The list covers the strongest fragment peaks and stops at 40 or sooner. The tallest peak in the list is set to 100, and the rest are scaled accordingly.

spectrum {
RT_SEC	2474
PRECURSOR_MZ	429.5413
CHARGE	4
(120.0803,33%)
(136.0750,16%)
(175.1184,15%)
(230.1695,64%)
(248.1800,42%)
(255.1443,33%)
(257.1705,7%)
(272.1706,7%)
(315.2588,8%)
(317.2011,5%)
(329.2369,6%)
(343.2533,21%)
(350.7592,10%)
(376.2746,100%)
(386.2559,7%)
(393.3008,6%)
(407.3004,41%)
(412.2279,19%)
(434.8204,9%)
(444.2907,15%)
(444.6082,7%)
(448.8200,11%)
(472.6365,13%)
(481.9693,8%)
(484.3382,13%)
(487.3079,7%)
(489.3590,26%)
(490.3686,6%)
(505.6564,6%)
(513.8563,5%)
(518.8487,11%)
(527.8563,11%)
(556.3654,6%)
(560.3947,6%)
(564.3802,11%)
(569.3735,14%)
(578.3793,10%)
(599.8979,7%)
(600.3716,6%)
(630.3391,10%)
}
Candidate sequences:
1) (tmt)-ILK(tmt)PGSTALK(tmt) (confidence 0.99)
Modifications: a TMT 6/10/11-plex tag on the N-terminus, a TMT 6/10/11-plex tag on K3 and a TMT 6/10/11-plex tag on K10
Chemical formula: C71[13C]12H146N15[15N]3O19
Precursor error: +2.1 ppm
Share of listed intensity explained: 50%
Backbone bonds with an ion: 7 of 9
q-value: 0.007
Order not shown by the fragments: L2-K3, P4-G5
Assigned peaks:
- 230.1695: cleaved tag
- 315.2588: a1
- 343.2533: b1
- 376.2746: y1
- 407.3004: b3++
- 484.3382: b5++
- 489.3590: y2
- 518.8487: b6-H2O++
- 527.8563: b6++
- 560.3947: y3
- 569.3735: b7-H2O++
- 578.3793: b7++

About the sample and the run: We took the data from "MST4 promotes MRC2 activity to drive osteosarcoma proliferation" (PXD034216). Derived from Homo sapiens. Recorded for this sample: strain: SaOS-2; material: osteosarcoma cells; tmt mix: MST4 overexpression and empty vector control, three replicates each. Proteins were subjected to digestion with trypsin. Instrument = Orbitrap Fusion; fragmentation = HCD.